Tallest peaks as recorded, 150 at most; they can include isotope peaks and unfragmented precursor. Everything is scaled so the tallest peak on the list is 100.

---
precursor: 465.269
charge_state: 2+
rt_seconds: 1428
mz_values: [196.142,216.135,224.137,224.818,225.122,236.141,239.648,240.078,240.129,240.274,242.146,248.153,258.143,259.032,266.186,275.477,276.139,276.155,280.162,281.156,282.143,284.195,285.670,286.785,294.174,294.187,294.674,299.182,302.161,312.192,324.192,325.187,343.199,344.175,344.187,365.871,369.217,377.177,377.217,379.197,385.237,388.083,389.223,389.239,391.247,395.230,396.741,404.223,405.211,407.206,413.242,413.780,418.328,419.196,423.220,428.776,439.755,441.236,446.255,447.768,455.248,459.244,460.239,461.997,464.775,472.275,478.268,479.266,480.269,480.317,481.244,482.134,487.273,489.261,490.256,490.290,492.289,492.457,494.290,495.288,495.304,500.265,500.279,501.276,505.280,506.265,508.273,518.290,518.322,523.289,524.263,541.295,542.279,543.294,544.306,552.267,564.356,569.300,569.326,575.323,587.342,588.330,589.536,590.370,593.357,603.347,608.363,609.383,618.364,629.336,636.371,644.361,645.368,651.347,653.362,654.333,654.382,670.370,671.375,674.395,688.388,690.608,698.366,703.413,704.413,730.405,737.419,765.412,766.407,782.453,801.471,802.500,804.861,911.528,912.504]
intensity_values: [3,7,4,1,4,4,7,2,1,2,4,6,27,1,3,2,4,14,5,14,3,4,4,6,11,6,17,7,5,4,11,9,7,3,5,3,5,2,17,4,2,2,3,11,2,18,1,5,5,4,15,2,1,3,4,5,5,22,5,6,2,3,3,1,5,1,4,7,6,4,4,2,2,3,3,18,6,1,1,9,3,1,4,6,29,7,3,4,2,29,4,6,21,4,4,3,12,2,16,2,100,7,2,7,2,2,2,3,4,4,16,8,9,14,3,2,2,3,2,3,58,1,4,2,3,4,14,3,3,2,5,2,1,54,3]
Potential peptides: {"QLTPTIEK": "99%"}
Modifications: none
Cleavages seen: 6 of 7
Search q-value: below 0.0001
Protein: Thioredoxin (CCNA_00109, A0A0H3C5Z7)
Protein positions: 52-59
Neutral mass: 928.523 Da
Fragment assignments:
587.342	y(5)
688.388	y(6)
523.289	b(5)-H2O
258.143	y(2)-H2O
441.236	int(PTIE)
490.290	y(4)
636.371	b(6)-H2O
569.326	y(5)-H2O
413.242	int(LTPT)
276.155	y(2)
294.174	y(5)^2
389.239	y(3)
325.187	b(3)-H2O
343.199	b(3)
541.295	b(5)
801.471	y(7)
524.263	b(5)-NH3
225.122	b(2)-NH3
242.146	b(2)
224.137	b(2)-H2O
312.192	int(LTP)
423.220	b(4)-NH3
765.412	b(7)-H2O
670.370	y(6)-H2O
654.382	b(6)
671.375	y(6)-H2O isotope
472.275	y(4)-H2O

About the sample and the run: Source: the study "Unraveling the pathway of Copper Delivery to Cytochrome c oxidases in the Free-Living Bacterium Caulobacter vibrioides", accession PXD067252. Sample source (organism): Caulobacter vibrioides NA1000. Digest: trypsin. Source instrument: timsTOF Pro.